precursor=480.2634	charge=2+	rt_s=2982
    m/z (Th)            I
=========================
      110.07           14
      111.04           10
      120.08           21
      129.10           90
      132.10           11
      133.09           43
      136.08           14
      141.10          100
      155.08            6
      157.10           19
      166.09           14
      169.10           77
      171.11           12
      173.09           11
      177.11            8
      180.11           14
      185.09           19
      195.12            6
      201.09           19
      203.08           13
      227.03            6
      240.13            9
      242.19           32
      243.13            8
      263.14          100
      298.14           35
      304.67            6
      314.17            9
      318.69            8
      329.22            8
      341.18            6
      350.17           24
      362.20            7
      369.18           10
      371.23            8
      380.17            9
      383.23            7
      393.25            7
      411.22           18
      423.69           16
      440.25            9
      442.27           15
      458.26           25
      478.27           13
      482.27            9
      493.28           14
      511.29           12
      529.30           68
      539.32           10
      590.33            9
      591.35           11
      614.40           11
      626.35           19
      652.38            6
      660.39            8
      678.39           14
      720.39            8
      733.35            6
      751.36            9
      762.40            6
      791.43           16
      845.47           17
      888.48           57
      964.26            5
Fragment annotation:
166.09 → y1 +F
263.14 → y2 +P
350.17 → y3 +S
478.27 → y4 +K
591.35 → y5 +L
720.39 → y6 +E
791.43 → y7 +A
888.48 → y8 +P
169.10 → b2 +AP
240.13 → b3 +A
369.18 → b4 +E
141.10 → a2
341.18 → a4
298.14 → int PAE
314.17 → int AEL
329.22 → int LKS
371.23 → int ELK
411.22 → int PAEL
442.27 → int AELK
458.26 → int ELKS
539.32 → int PAELK
626.35 → int PAELKS
120.08 → imm(F)
Hits:
#1 APAELKSPF - 0.99
PTMs: none | Chemical formula: C45H70N10O13 | Precursor mass error: -0.1 ppm | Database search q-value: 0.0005 | Measured neutral mass: 958.512 Da | Stretches of unproven order: none

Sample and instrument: Organism: Homo sapiens. The sample: material: lung tumor tissue; clinical group: non-small cell lung carcinoma; extract: MHC class I immunoprecipitation (W6/32), eluted peptides. Note that the peptides were measured with no protease digestion. Acquired on orbitrap.